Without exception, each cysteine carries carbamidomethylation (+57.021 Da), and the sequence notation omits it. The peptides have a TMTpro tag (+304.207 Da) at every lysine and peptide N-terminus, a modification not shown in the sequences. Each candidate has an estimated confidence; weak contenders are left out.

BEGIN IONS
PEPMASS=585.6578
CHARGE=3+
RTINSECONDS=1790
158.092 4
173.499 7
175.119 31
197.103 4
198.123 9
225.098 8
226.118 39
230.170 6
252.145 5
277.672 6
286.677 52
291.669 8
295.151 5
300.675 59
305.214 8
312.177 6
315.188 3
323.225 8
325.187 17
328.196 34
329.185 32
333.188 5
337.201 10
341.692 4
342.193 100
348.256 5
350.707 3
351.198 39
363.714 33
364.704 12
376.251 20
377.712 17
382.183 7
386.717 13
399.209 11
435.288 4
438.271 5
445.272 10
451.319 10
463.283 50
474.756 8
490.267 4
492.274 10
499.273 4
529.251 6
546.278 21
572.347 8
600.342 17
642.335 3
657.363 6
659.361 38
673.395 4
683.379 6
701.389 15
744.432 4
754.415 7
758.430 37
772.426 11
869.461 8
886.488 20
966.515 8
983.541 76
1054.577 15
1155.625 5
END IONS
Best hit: ASHTAPQVLFSHR
Chance of being right: 99%
Modified residues: only the fixed ones; Explained intensity: 77%; Bond coverage: 12 of 12; Source protein: Actin-related protein 2/3 complex subunit 2 (Arpc2, P85970); Position in protein: 191-203; Species: Rattus norvegicus; Neutral mass: 1753.952 Da
Fragment annotation: 342.19 = b4-H2O++, 983.54 = y8, 300.68 = b3++, 463.28 = b2, 351.20 = b4++, 226.12 = internal-PQ, 659.36 = y5, 758.43 = y6, 175.12 = y1, 546.28 = y4, 376.25 = b1, 886.49 = y7, 377.71 = b5-H2O++, 600.34 = b3, 325.19 = internal-PQV, 701.39 = b4, 1054.58 = y9, 386.72 = b5++, 772.43 = b5, 399.21 = y3, 492.27 = y8++, 445.27 = b2-H2O, 198.12 = internal-PQ-CO, 572.35 = a3, 305.21 = whole tag, 966.52 = y8-NH3, 291.67 = b3-H2O++, 869.46 = y7-NH3, 225.10 = internal-SH, 382.18 = y3-NH3, 754.42 = b5-H2O, 312.18 = y2, 529.25 = y4-NH3, 683.38 = b4-H2O, 348.26 = a1, 1155.63 = y10, 295.15 = y2-NH3, 438.27 = internal-PQVL, 673.40 = a4, 744.43 = a5, 435.29 = a2, 490.27 = b7-H2O++, 197.10 = internal-SH-CO, 499.27 = b7++, 158.09 = y1-NH3, 642.34 = y5-NH3

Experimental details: Sampled organism(s): Rattus norvegicus. Sample details: material: whole brain. The protease used was trypsin. For these measurements the instrument was Orbitrap Fusion and fragmentation was done by HCD.